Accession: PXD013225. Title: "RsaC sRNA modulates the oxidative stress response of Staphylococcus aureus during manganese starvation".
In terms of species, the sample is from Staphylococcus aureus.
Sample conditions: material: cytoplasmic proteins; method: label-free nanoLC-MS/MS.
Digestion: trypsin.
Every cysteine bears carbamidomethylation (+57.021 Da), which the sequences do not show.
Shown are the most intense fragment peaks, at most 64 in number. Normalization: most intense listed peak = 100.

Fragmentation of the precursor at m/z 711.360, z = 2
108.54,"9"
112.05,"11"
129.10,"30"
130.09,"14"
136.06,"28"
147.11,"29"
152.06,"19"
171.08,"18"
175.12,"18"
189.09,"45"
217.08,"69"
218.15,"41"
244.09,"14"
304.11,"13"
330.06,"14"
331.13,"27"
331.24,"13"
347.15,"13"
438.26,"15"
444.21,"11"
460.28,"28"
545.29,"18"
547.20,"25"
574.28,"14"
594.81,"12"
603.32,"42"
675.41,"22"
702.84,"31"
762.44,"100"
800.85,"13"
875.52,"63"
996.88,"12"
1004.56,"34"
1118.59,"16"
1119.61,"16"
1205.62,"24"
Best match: SESNEISSKEIAK
Chance of being right: 99%
Bond coverage: 10 of 12 | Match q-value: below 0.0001 | Protein: HTH-type transcriptional regulator SarR (sarR, Q7A2M3) | Precursor neutral mass: 1420.705 Da | Order taken from the database: S1-E2, S8-K9
Marked peaks: 762.44 -> y7+, 217.08 -> b2+, 875.52 -> y8+, 189.09 -> a2+, 603.32 -> y11++, 218.15 -> y2+, 1004.56 -> y9+, 702.84 -> p-NH3++, 129.10 -> y1-H2O+, 147.11 -> y1+, 460.28 -> y4+, 331.13 -> internal ESN, 547.20 -> b5+, 1205.62 -> y11+, 675.41 -> y6+, 1118.59 -> y10+, 438.26 -> y8++, 244.09 -> internal NE, 130.09 -> y1-NH3+, 331.24 -> y3+, 304.11 -> b3+, 594.81 -> y11-NH3++, 444.21 -> internal SNEI